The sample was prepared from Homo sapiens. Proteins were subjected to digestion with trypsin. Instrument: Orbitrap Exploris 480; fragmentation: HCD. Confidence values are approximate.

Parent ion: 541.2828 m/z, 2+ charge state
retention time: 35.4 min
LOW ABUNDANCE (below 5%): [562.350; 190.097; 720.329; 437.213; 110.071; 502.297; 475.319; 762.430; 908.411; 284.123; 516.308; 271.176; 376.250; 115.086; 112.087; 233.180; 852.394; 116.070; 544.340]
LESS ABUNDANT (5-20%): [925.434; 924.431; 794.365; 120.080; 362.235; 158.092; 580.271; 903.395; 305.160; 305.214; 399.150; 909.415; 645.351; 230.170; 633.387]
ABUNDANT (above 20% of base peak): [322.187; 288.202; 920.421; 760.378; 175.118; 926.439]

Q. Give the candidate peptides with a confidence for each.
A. [TMTpro]-GPGEDFR - high

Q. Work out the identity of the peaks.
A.
y2	322.187
b5	760.378
y1	175.118
Imm-F	120.080
b1	362.235
y1-NH3	158.092
y2-NH3	305.160
tag ion	305.214
internal PGED	399.150
b4	645.351
y6	720.329
y3	437.213
internal PGE	284.123
b3	516.308
Imm-R-NH3	112.087

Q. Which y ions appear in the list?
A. y1, y2, y3 and y6.

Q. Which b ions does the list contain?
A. b1, b3, b4 and b5.